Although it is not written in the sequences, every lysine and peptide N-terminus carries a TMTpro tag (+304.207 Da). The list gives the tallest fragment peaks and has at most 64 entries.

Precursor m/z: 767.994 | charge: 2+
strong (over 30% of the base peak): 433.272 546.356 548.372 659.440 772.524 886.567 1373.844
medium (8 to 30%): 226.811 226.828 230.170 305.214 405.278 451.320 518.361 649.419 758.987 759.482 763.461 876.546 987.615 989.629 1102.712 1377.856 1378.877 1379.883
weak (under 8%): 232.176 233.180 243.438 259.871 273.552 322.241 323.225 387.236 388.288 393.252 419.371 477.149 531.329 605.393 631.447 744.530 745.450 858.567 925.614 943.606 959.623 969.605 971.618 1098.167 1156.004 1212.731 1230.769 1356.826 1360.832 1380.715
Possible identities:
1. QIILNTPK 99%
Chemical formula: C58[13C]14H125N13[15N]4O18
Cleavages seen: 7 of 7
Source protein: Nucleotide sugar epimerase/dehydratase (wbpM, Q6MMD5)
Position in protein: 310-317
Precursor neutral mass: 1533.973 Da
Stretches of unproven order: none
Assigned peaks: intact tag 305.214, a1 405.278, b1 433.272, y1 451.320, a2 518.361, b2 546.356, y2 548.372, a3 631.447, y3 649.419, b3 659.440, a4 744.530, y4-H2O 745.450, parent-H2O 2+ 758.987, parent-NH3 2+ 759.482, y4 763.461, b4 772.524, a5 858.567, y5 876.546, b5 886.567, a6 959.623, b6-H2O 969.605, y6-H2O 971.618, b6 987.615, y6 989.629, y7 1102.712

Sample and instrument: Source organism: Bdellovibrio bacteriovorus HD100. Conditions of this sample: strain: HD100 and K-12 MG1655; material: cell pellet; genotype: wild type; medium: Ca/HEPES buffer. Proteins were subjected to digestion with trypsin. Spectra from Orbitrap Fusion Lumos.